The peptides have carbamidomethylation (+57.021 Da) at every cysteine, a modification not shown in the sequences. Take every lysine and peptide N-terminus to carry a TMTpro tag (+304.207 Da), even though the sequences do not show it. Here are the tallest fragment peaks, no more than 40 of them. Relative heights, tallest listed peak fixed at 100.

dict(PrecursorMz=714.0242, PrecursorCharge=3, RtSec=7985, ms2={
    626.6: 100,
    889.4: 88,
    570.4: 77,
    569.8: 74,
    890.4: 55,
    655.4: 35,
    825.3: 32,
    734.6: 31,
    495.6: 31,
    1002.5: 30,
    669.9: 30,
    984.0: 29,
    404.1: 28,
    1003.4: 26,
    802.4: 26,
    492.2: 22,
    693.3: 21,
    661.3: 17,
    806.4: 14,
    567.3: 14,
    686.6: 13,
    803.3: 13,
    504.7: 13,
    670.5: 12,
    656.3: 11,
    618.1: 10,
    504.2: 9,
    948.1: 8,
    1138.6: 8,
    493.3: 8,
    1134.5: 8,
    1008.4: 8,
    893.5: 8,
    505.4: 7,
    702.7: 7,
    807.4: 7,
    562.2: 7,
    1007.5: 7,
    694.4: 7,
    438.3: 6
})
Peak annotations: {"492.2": "y4", "493.3": "y4 13C", "567.3": "y9^2+", "569.8": "b8^2+", "626.6": "b9^2+", "655.4": "y5", "656.3": "y5 13C", "661.3": "b10-H2O^2+ or b10-NH3^2+", "669.9": "b10^2+", "693.3": "b4", "694.4": "b4 13C", "734.6": "b11-H2O^2+", "802.4": "y6", "803.3": "y6 13C", "806.4": "b5", "807.4": "b5 13C", "825.3": "b12^2+", "889.4": "y7", "890.4": "y7 13C", "893.5": "b6", "948.1": "b14^2+", "984.0": "b15^2+", "1002.5": "y8", "1007.5": "b7", "1138.6": "b8"}
Leading candidate: TVGMLSNMISFYDMAR
Confidence: 0.99
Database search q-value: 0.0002; Source protein: V-type proton ATPase catalytic subunit A (Atp6v1a, P50516); Location: 537-552; Taxon: Mus musculus; Neutral mass: 2139.051 Da

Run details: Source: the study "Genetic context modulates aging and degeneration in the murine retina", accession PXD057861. The sample derives from Mus musculus. The sample: material: retina; mixed conditions: nine mouse strains at 4, 12 and 18 months, both sexes, plus pooled carrier channel. Enzyme: trypsin. Run on Orbitrap Eclipse, fragmented with CID. Fragment masses are of low resolution, good to about 0.5 m/z.